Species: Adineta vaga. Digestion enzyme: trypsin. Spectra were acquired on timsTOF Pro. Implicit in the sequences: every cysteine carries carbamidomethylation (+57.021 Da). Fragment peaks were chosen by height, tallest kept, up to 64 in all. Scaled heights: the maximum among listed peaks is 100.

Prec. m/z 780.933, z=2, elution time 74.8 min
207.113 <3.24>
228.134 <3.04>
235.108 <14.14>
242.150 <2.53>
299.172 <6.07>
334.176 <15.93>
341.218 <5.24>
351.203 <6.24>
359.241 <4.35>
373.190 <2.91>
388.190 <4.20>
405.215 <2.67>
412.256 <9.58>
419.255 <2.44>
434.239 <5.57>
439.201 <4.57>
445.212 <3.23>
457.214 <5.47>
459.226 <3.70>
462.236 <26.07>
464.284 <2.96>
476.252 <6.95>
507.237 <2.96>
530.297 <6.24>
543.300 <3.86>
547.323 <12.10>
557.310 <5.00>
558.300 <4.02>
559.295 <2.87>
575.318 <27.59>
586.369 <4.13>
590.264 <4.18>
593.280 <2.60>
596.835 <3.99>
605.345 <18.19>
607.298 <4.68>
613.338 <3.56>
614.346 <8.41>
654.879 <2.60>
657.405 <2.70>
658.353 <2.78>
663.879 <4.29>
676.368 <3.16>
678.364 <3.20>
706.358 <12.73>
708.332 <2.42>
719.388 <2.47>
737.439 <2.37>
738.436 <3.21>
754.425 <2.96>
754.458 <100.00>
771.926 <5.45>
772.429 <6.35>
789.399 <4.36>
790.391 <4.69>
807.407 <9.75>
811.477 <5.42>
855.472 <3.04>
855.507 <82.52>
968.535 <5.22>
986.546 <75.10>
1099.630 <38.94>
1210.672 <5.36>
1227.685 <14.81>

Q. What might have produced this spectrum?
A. YAVQLMTPANILAR - 99%

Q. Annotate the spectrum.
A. {"207.113": "a2", "228.134": "VQ internal", "235.108": "b2", "242.150": "QL internal", "299.172": "AVQ internal", "334.176": "b3", "341.218": "VQL internal", "359.241": "y3", "373.190": "QLM internal", "412.256": "AVQL internal", "419.255": "y8-H2O++", "434.239": "a4", "445.212": "b4-NH3", "462.236": "b4", "547.323": "a5", "557.310": "b5-H2O", "558.300": "b5-NH3", "575.318": "b5", "586.369": "y5", "605.345": "y11-H2O++", "614.346": "y11++", "654.879": "y12-H2O++", "657.405": "y6", "663.879": "y12++", "678.364": "a6", "706.358": "b6", "737.439": "y7-NH3", "754.458": "y7", "771.926": "p-H2O++", "772.429": "p-NH3++", "789.399": "b7-H2O", "790.391": "b7-NH3", "807.407": "b7", "855.507": "y8", "968.535": "y9-H2O", "986.546": "y9", "1099.630": "y10", "1210.672": "y11-NH3", "1227.685": "y11"}

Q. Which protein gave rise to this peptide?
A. RuvB-like helicase (EDS130_LOCUS11787, A0A816G2E6, Adineta ricciae), residues 404 to 417 (not unique: other genes encoding it, 5).

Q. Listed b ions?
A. b2, b3, b4, b5, b6 and b7.